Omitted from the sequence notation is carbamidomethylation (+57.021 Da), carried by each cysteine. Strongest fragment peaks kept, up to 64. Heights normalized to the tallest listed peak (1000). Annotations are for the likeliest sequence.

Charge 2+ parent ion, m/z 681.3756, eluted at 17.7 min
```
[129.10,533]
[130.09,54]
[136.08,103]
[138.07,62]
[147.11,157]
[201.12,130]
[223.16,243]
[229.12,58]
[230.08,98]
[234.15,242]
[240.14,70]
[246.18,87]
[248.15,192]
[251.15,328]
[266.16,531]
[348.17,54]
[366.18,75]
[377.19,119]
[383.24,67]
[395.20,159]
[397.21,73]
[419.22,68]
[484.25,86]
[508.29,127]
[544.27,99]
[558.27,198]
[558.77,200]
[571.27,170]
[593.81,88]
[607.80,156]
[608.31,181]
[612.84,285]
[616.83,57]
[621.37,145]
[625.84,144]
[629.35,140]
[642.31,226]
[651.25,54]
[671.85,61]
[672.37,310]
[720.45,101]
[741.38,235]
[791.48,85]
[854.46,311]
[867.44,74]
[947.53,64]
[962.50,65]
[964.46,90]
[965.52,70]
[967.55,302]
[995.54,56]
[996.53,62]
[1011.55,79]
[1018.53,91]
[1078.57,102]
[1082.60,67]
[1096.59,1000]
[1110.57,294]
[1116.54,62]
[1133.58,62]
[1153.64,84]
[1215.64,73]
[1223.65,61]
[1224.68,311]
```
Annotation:
147.11  y1 +K
234.15  y2 +S
397.21  y3 +Y
484.25  y4 +S
571.27  y5 +S
642.31  y6 +A
741.38  y7 +V
854.46  y8 +I
967.55  y9 +L
1096.59  y10 +E
1224.68  y11 +K
612.84  y11 2+
266.16  b2 +HK
395.20  b3 +E
508.29  b4 +L
621.37  b5 +I
791.48  b7 +VA
1215.64  b11
129.10  y1-H2O
130.09  y1-NH3
419.22  y8-NH3 2+
1078.57  y10-H2O
248.15  b2-H2O
377.19  b3-H2O
947.53  b9-H2O
672.37  prec-H2O 2+
136.08  immonium Y
Best candidate: HKELIVASSYSK
Match confidence: firm
Mass error: +1.2 ppm
Explained intensity: 60%
Cleavages seen: 11 of 11
Measured neutral mass: 1360.737 Da
Order taken from the database: none

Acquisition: Enzyme: trypsin. Instrument used: LTQ Orbitrap Elite. Fragmentation used: HCD.